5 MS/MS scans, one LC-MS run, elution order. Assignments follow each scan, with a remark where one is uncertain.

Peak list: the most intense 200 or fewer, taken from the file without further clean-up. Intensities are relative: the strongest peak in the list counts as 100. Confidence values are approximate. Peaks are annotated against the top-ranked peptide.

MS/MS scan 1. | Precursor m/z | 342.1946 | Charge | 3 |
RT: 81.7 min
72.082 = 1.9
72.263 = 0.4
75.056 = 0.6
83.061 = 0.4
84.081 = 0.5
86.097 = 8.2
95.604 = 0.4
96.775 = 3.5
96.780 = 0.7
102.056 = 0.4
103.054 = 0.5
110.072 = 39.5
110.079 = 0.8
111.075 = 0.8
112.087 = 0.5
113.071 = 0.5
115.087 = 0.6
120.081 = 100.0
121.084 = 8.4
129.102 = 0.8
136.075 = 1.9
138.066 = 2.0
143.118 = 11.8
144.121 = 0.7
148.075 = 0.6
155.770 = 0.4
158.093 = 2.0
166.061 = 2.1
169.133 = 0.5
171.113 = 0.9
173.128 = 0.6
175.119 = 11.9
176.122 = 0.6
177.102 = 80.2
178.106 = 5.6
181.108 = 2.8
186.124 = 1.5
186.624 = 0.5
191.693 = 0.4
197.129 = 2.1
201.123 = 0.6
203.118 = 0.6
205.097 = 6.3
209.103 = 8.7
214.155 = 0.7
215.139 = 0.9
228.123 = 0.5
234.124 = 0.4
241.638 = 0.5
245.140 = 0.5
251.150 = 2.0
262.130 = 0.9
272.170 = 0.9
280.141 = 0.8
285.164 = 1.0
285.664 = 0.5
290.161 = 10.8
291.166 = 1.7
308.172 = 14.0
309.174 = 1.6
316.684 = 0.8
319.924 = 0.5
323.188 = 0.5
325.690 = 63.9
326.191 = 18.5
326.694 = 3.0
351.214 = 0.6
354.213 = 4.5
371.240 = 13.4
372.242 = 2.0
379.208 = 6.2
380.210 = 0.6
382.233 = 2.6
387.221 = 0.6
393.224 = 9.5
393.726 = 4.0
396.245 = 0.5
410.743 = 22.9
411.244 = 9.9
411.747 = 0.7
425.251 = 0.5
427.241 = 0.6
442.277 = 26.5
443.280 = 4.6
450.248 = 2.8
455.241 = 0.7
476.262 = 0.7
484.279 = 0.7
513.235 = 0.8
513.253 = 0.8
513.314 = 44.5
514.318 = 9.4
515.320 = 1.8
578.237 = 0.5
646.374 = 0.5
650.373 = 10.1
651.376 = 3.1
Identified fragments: 175.119 = y1 | 371.240 = y3 | 186.124 = y3^2 | 442.277 = y4 | 513.314 = y5 | 650.373 = y6 | 325.690 = y6^2 | 382.233 = y7^2 | 410.743 = y8^2 | 484.279 = y9^2 | 323.188 = y9^3 | 205.097 = b2 | 158.093 = y1-NH3 | 354.213 = y3-NH3 | 425.251 = y4-NH3 | 177.102 = a2 | 234.124 = a3 | 143.118 = int(GI-CO) | 169.133 = int(PV-CO) | 171.113 = int(GI) | 181.108 = int(HA-CO) | 197.129 = int(PV) | 209.103 = int(HA) | 251.150 = int(IH) | 280.141 = int(HAA) | 308.172 = int(GIH) | 379.208 = int(GIHA) | 393.224 = int(IHAA) | 455.241 = int(FGIH) | 72.082 = V immonium | 86.097 = L/I immonium | 110.072 = H immonium | 112.087 = R-NH3 immonium | 120.081 = F immonium | 111.075 = H immonium+i | 121.084 = F immonium+i | 144.121 = int(GI-CO)+i | 176.122 = y1+i | 178.106 = a2+i | 186.624 = y3^2+i | 309.174 = int(GIH)+i | 326.191 = y6^2+i | 326.694 = y6^2+2i | 372.242 = y3+i | 380.210 = int(GIHA)+i | 411.244 = y8^2+i | 411.747 = y8^2+2i | 443.280 = y4+i | 514.318 = y5+i | 515.320 = y5+2i | 651.376 = y6+i
Candidate: GFGIHAAPVR
P(correct): 99%

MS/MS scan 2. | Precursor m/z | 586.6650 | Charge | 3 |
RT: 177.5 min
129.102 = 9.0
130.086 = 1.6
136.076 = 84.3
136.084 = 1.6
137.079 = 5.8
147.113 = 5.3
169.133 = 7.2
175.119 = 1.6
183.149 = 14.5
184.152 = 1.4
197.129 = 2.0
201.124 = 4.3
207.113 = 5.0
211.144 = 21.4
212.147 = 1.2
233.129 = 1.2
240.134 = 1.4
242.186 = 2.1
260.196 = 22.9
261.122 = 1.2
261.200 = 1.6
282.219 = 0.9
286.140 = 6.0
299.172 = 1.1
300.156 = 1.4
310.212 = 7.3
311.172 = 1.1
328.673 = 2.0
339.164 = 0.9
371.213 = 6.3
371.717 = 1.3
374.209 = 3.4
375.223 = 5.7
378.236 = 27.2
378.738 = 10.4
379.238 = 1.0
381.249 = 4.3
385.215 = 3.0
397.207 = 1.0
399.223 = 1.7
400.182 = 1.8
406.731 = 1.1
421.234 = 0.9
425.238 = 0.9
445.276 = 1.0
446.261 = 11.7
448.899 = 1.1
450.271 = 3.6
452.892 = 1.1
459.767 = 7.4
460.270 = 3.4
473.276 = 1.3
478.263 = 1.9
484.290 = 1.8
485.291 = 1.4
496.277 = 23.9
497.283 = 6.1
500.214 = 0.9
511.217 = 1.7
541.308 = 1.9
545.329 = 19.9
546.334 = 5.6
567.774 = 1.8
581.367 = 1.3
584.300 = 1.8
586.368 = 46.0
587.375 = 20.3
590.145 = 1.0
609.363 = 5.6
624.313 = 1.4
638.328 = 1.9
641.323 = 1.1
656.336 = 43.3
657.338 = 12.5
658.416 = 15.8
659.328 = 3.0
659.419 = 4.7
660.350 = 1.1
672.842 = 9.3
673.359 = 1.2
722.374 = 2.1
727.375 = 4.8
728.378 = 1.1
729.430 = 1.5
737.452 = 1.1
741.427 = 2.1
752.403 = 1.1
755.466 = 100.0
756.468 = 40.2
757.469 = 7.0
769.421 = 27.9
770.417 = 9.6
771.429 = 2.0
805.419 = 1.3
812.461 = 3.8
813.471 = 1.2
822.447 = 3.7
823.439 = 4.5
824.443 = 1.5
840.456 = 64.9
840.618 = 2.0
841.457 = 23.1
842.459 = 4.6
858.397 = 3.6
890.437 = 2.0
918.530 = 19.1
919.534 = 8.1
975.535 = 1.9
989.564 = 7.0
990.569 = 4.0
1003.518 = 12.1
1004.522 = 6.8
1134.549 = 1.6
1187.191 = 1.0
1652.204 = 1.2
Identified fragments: 147.113 = y1 | 260.196 = y2 | 375.223 = y3 | 446.261 = y4 | 545.329 = y5 | 658.416 = y6 | 755.466 = y7 | 378.236 = y7^2 | 918.530 = y8 | 459.767 = y8^2 | 989.564 = y9 | 484.290 = b5 | 541.308 = b6 | 656.336 = b7 | 328.673 = b7^2 | 769.421 = b8 | 385.215 = b8^2 | 840.456 = b9 | 1003.518 = b10 | 129.102 = y1-H2O | 130.086 = y1-NH3 | 242.186 = y2-H2O | 737.452 = y7-H2O | 240.134 = b2-NH3 | 638.328 = b7-H2O | 822.447 = b9-H2O | 823.439 = b9-NH3 | 741.427 = a8 | 812.461 = a9 | 975.535 = a10 | 183.149 = int(PL-CO) | 211.144 = int(PL) | 233.129 = int(YP-CO) | 261.122 = int(YP) | 286.140 = int(IGD) | 300.156 = int(DIA) | 310.212 = int(PLV) | 374.209 = int(YPL) | 381.249 = int(PLVA) | 399.223 = int(IGDI) | 473.276 = int(YPLV) | 496.277 = int(PLVAD) | 609.363 = int(PLVADL) | 136.076 = Y immonium | 137.079 = Y immonium+i | 184.152 = int(PL-CO)+i | 212.147 = int(PL)+i | 261.200 = y2+i | 378.738 = y7^2+i | 379.238 = y7^2+2i | 460.270 = y8^2+i | 497.283 = int(PLVAD)+i | 546.334 = y5+i | 657.338 = b7+i | 659.419 = y6+i | 756.468 = y7+i | 757.469 = y7+2i | 770.417 = b8+i | 771.429 = b8+2i | 813.471 = a9+i | 824.443 = b9-NH3+i | 841.457 = b9+i | 842.459 = b9+2i | 919.534 = y8+i | 990.569 = y9+i | 1004.522 = b10+i
Candidate: K[+14.0157]NGGIGDIAYPLVADLK
P(correct): 85%

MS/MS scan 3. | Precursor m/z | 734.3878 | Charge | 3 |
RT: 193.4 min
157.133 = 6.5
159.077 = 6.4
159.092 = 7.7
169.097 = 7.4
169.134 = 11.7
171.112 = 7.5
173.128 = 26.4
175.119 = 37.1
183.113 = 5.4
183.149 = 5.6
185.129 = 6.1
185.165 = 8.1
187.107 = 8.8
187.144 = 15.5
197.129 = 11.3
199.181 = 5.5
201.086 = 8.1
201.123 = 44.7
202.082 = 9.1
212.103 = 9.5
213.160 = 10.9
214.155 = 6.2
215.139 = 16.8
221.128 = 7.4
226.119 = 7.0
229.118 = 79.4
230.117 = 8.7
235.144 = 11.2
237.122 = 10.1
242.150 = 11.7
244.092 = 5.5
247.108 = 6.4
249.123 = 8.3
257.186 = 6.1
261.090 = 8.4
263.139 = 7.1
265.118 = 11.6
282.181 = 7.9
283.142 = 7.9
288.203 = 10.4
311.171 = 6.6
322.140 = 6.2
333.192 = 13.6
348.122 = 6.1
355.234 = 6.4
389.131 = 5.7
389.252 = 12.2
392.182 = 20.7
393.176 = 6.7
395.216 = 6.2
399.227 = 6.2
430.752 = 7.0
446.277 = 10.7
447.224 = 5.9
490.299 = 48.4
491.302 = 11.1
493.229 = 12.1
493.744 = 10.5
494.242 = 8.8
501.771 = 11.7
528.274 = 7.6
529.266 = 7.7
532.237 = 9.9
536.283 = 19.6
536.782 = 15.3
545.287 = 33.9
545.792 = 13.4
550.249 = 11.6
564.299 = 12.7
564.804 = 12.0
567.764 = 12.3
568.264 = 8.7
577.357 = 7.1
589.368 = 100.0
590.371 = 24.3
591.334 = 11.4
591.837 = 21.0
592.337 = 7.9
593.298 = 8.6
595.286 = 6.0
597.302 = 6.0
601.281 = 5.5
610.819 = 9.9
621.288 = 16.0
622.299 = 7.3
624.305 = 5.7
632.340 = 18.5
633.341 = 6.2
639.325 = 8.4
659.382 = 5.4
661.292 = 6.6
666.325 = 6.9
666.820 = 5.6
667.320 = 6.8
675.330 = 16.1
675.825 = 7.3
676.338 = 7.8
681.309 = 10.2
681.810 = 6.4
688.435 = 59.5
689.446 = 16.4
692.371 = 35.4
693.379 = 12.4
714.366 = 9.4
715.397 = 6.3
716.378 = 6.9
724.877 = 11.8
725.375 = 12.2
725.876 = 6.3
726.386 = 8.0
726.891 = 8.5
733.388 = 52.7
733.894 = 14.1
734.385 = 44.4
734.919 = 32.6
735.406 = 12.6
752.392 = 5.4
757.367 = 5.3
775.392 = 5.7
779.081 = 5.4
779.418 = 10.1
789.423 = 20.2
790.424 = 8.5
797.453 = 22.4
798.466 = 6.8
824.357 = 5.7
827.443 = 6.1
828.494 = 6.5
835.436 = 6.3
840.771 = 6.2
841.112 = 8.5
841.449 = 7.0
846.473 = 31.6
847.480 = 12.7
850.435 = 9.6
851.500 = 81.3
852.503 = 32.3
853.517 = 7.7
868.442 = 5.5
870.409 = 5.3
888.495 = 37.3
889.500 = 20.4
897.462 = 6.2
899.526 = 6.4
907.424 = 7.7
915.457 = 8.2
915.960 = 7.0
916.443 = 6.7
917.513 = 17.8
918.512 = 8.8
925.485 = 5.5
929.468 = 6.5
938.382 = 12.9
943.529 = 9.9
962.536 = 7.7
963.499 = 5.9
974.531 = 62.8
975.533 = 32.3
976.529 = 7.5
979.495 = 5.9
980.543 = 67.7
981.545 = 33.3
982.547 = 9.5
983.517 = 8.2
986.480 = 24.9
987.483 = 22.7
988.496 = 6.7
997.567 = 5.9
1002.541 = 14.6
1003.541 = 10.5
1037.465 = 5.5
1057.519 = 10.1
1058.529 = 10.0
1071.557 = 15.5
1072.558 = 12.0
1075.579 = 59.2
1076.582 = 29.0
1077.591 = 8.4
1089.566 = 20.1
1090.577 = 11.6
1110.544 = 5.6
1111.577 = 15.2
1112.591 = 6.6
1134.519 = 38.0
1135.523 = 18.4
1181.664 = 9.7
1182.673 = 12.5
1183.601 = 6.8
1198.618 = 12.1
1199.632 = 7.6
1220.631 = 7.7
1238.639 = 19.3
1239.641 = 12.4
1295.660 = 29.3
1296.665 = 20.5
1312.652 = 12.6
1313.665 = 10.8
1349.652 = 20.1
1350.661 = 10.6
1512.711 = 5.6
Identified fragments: 175.119 = y1 | 288.203 = y2 | 389.252 = y3 | 490.299 = y4 | 589.368 = y5 | 688.435 = y6 | 851.500 = y7 | 980.543 = y8 | 1111.577 = y9 | 1198.618 = y10 | 1312.652 = y11 | 213.160 = b2 | 692.371 = b6 | 789.423 = b7 | 395.216 = b7^2 | 888.495 = b8 | 1002.541 = b9 | 501.771 = b9^2 | 1089.566 = b10 | 545.287 = b10^2 | 1220.631 = b11 | 610.819 = b11^2 | 1349.652 = b12 | 675.330 = b12^2 | 1512.711 = b13 | 962.536 = y8-H2O | 1071.557 = b10-H2O | 536.283 = b10-H2O^2 | 666.325 = b12-H2O^2 | 897.462 = b16-H2O^2 | 185.165 = a2 | 974.531 = a9 | 169.134 = int(PV-CO) | 173.128 = int(VT-CO) | 183.113 = int(VT-H2O) | 187.144 = int(TL-CO) | 197.129 = int(PV) | 201.123 = int(VT) | 202.082 = int(NS) | 215.139 = int(TL) | 235.144 = int(YV-CO) | 261.090 = int(ME) | 263.139 = int(YV) | 311.171 = int(PVN) | 348.122 = int(SME) | 392.182 = int(EYV) | 491.302 = y4+i | 536.782 = b10-H2O^2+i | 545.792 = b10^2+i | 590.371 = y5+i | 666.820 = b12-H2O^2+i | 667.320 = b12-H2O^2+2i | 675.825 = b12^2+i | 676.338 = b12^2+2i | 689.446 = y6+i | 693.379 = b6+i | 790.424 = b7+i | 852.503 = y7+i | 853.517 = y7+2i | 889.500 = b8+i | 975.533 = a9+i | 976.529 = a9+2i | 981.545 = y8+i | 982.547 = y8+2i | 1003.541 = b9+i | 1072.558 = b10-H2O+i | 1090.577 = b10+i | 1112.591 = y9+i | 1199.632 = y10+i | 1313.665 = y11+i | 1350.661 = b12+i
Candidate: VLLHNDPVNSMEYVVTTLR as its M+1 isotope
P(correct): 99%

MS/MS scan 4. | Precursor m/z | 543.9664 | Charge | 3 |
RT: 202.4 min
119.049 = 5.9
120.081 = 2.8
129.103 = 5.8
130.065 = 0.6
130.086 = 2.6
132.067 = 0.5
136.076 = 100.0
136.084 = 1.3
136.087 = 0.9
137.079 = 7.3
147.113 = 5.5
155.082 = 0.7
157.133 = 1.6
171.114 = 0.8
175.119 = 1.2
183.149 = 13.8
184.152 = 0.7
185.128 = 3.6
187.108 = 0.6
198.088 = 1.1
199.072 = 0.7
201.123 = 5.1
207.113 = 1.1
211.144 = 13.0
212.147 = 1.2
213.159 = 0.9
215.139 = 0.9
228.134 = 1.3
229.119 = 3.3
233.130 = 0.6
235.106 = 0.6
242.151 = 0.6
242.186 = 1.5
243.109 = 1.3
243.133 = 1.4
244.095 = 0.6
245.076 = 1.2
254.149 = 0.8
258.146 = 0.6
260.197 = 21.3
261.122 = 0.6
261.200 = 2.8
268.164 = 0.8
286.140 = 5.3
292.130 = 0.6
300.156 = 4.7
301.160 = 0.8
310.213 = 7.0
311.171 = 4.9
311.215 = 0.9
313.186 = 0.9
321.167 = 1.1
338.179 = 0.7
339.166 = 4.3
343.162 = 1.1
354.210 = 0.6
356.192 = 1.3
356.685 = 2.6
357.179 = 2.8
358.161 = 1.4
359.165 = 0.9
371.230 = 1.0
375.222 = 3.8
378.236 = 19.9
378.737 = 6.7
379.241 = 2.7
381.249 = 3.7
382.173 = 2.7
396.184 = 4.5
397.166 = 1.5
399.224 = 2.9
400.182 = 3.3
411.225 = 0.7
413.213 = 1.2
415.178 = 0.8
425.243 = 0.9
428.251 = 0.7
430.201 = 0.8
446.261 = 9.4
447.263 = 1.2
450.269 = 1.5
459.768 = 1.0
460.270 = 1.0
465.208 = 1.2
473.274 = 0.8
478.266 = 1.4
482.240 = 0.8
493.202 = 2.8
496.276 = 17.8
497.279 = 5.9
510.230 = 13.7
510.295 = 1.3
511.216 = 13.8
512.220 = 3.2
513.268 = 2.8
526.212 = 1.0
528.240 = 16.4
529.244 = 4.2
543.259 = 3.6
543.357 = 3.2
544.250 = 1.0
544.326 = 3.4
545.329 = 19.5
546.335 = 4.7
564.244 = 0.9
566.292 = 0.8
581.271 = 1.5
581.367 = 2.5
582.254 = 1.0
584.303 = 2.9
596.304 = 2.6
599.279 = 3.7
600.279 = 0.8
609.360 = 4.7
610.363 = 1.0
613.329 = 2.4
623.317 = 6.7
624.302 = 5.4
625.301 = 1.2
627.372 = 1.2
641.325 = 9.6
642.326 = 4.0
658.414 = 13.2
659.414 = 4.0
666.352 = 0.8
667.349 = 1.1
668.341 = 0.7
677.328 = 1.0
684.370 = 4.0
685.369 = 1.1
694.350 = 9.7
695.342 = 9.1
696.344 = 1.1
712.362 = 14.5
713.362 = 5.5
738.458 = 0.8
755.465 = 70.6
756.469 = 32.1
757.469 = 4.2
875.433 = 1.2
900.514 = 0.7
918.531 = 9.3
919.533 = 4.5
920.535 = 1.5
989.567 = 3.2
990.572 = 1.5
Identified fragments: no assignments
Candidate: unidentified

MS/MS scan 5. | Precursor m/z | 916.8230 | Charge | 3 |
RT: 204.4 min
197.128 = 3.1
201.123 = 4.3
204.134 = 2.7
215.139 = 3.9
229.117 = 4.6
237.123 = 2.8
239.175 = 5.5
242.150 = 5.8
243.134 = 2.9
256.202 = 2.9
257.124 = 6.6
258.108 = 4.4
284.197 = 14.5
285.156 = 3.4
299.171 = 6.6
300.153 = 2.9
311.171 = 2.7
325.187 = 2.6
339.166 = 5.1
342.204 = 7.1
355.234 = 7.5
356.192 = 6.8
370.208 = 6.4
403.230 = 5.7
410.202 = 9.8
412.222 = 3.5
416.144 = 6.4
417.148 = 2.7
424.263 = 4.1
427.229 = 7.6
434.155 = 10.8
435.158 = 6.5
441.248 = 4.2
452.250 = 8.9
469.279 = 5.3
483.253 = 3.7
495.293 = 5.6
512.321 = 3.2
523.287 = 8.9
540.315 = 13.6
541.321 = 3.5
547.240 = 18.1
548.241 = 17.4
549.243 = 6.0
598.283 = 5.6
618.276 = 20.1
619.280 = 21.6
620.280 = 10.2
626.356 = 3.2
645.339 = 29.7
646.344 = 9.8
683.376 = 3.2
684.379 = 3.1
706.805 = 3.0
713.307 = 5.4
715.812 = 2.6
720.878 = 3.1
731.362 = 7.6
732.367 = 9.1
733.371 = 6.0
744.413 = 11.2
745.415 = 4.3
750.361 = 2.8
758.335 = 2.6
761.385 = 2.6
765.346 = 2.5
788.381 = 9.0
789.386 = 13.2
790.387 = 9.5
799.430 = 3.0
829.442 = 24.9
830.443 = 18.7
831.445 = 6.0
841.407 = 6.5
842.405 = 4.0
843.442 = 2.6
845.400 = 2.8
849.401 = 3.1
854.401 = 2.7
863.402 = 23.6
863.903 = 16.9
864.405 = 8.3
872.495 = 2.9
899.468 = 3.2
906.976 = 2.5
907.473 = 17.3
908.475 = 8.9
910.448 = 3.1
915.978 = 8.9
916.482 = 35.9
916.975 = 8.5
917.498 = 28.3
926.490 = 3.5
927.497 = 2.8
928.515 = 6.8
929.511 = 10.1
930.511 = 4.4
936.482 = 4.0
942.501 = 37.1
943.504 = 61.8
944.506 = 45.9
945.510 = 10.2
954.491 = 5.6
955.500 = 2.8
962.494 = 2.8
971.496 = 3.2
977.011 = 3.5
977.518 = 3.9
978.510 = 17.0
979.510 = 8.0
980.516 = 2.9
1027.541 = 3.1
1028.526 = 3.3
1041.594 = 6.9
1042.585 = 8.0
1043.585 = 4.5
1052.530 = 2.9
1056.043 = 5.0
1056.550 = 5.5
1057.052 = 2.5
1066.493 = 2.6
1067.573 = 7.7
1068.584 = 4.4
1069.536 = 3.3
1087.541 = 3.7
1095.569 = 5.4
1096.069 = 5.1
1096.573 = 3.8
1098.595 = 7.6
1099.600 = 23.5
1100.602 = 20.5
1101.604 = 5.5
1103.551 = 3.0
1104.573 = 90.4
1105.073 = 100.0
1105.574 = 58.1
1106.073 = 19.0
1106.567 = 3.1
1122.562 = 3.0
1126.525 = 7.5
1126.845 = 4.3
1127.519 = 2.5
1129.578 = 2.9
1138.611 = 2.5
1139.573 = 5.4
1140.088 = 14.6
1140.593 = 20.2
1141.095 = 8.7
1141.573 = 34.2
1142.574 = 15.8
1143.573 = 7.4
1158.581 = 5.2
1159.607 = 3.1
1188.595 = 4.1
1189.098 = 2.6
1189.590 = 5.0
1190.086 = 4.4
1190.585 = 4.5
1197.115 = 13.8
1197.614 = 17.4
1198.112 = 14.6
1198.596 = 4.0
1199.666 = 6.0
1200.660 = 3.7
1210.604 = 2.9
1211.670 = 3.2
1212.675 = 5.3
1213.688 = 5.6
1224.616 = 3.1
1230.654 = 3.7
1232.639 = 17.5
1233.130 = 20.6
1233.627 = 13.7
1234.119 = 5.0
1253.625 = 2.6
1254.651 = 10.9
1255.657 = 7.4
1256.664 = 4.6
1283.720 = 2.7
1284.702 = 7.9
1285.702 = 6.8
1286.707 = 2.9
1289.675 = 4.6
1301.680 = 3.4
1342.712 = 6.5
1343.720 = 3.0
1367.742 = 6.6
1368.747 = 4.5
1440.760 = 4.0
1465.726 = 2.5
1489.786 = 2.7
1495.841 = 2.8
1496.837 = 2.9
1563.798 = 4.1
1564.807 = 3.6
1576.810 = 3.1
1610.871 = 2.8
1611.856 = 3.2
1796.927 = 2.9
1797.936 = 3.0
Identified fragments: 744.413 = y6 | 907.473 = y7 | 978.510 = y8 | 1141.573 = y9 | 1254.651 = y10 | 1367.742 = y11 | 1495.841 = y12 | 1610.871 = y13 | 1796.927 = y15 | 977.011 = y17^2 | 1027.541 = y18^2 | 1056.043 = y19^2 | 1104.573 = y20^2 | 1140.088 = y21^2 | 1197.115 = y22^2 | 1232.639 = y23^2 | 284.197 = b3 | 355.234 = b4 | 469.279 = b5 | 540.315 = b6 | 1095.569 = y20-H2O^2 | 1188.595 = y22-NH3^2 | 452.250 = b5-NH3 | 523.287 = b6-NH3 | 1098.595 = b22-H2O^2 | 256.202 = a3 | 512.321 = a6 | 916.482 = p^3 | 257.124 = int(ANA) | 299.171 = int(IAN) | 370.208 = int(AIAN) | 412.222 = int(PGTGV) | 483.253 = int(PGTGVA) | 541.321 = b6+i | 745.415 = y6+i | 908.475 = y7+i | 977.518 = y17^2+i | 979.510 = y8+i | 980.516 = y8+2i | 1056.550 = y19^2+i | 1057.052 = y19^2+2i | 1096.069 = y20-H2O^2+i | 1096.573 = y20-H2O^2+2i | 1105.073 = y20^2+i | 1105.574 = y20^2+2i | 1106.073 = y20^2+3i | 1140.593 = y21^2+i | 1141.095 = y21^2+2i | 1142.574 = y9+i | 1143.573 = y9+2i | 1189.098 = y22-NH3^2+i | 1189.590 = y22-NH3^2+2i | 1190.086 = y22-NH3^2+3i | 1197.614 = y22^2+i | 1198.112 = y22^2+2i | 1198.596 = y22^2+3i | 1233.130 = y23^2+i | 1233.627 = y23^2+2i | 1234.119 = y23^2+3i | 1255.657 = y10+i | 1256.664 = y10+2i | 1368.747 = y11+i | 1496.837 = y12+i | 1611.856 = y13+i | 1797.936 = y15+i
Candidate: VAIANAPGTGVADDKLIYAYLPEMVR as its M+1 isotope
P(correct): 99%

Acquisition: Peptides were generated by digestion with trypsin. Instrument used: Q Exactive. Fragmentation used: HCD.